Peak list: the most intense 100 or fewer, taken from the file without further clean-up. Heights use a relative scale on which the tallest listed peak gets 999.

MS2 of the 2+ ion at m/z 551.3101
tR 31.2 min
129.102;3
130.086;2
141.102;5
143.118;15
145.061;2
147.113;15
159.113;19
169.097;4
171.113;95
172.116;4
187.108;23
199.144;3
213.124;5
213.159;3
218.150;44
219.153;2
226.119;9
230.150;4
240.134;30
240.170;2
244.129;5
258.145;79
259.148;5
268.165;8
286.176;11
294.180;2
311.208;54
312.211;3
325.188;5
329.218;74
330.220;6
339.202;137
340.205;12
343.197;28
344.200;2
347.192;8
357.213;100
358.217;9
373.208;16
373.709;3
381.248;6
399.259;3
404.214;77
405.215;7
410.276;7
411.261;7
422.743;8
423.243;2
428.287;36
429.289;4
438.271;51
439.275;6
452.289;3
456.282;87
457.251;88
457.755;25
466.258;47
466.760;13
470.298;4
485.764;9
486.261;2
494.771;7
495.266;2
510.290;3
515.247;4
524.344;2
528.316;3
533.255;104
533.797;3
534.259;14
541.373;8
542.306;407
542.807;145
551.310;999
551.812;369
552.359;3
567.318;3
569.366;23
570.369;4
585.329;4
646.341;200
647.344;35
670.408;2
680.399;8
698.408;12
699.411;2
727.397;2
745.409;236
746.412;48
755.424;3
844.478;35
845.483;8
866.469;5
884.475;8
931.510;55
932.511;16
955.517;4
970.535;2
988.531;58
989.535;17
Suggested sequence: LGSVVLEGEAK, 99%
Elemental formula: C48H84N12O17
Calculated monoisotopic mass: 1100.6077 Da
Precursor mass error: -1.9 ppm
Cleavages seen: 10 of 10
Order not shown by the fragments: none
Peaks accounted for: y1 147.113, y2 218.150, y3 347.192, y4 404.214, y5 533.255, y6 646.341, y7 745.409, y7++ 373.208, y8 844.478, y8++ 422.743, y9 931.510, y9++ 466.258, y10 988.531, y10++ 494.771, b2 171.113, b3 258.145, b4 357.213, b5 456.282, b6 569.366, b7 698.408, b8 755.424, b9 884.475, b10 955.517, y1-H2O 129.102, y1-NH3 130.086, y5-H2O 515.247, y7-H2O 727.397, y9-H2O++ 457.251, y10-H2O++ 485.764, b3-H2O 240.134, b4-H2O 339.202, b5-H2O 438.271, b7-H2O 680.399, b9-H2O 866.469, a2 143.118, a3 230.150, a4 329.218, a5 428.287, a6 541.373, p-H2O++ 542.306, p++ 551.310, internal GS 145.061, internal SV-CO 159.113, internal SV-H2O 169.097, internal SV 187.108, internal VV 199.144, internal VL 213.159, internal GSV-H2O 226.119, internal GSV 244.129, internal SVV-H2O 268.165, internal SVV 286.176, internal GSVV 343.197, internal SVVL 399.259, b2 13C 172.116, y2 13C 219.153, b3 13C 259.148, a4 13C 330.220, b4-H2O 13C 340.205, internal GSVV 13C 344.200, b4 13C 358.217, y7++ 13C 373.709, y4 13C 405.215, y8++ 13C 423.243, a5 13C 429.289, b5-H2O 13C 439.275, y9-H2O++ 13C 457.755, y9++ 13C 466.760, y5 13C 534.259, p-H2O++ 13C 542.807, p++ 13C 551.812, b6 13C 570.369, y6 13C 647.344, b7 13C 699.411, y7 13C 746.412, y8 13C 845.483, y9 13C 932.511, y10 13C 989.535

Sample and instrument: Recorded for this sample: run type: standard. Fragmentation by HCD. Origin: chemical peptide synthesis.